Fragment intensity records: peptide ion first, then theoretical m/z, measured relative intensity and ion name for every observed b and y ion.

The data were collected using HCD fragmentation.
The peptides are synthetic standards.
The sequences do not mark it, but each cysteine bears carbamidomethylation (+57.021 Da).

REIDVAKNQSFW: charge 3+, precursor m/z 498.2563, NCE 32
205.097 | 739 = y1
286.151 | 70 = b2
352.166 | 189 = y2
399.235 | 89 = b3
463.756 | 156 = b8^2+
514.262 | 909 = b4
527.786 | 114 = b9^2+
571.302 | 72 = b10^2+
613.330 | 612 = b5
644.836 | 71 = b11^2+
684.367 | 999 = b6
812.462 | 213 = b7

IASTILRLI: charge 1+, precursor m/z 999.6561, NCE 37
185.128 | 400 = b2
272.160 | 166 = b3
373.208 | 364 = b4
401.287 | 163 = y3
486.292 | 236 = b5
755.477 | 422 = b7
886.572 | 999 = y8

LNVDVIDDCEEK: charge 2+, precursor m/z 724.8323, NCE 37
147.113 | 56 = y1
228.134 | 999 = b2
276.155 | 134 = y2
327.203 | 70 = b3
405.198 | 73 = y3
442.230 | 110 = b4
541.298 | 22 = b5
565.229 | 321 = y4
680.256 | 270 = y5
795.283 | 333 = y6
908.367 | 312 = y7
1007.435 | 137 = y8
1122.462 | 183 = y9
1221.530 | 68 = y10
1335.573 | 11 = y11

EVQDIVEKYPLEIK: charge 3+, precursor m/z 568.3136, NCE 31
147.113 | 451 = y1
229.118 | 339 = b2
260.197 | 506 = y2
300.192 | 149 = y5^2+
357.177 | 164 = b3
389.239 | 149 = y3
445.771 | 76 = y7^2+
510.292 | 86 = y8^2+
559.826 | 770 = y9^2+
585.288 | 57 = b5
599.376 | 999 = y5
616.368 | 303 = y10^2+
673.882 | 959 = y11^2+
737.911 | 829 = y12^2+
762.440 | 619 = y6
890.535 | 190 = y7
1019.577 | 296 = y8
1118.646 | 173 = y9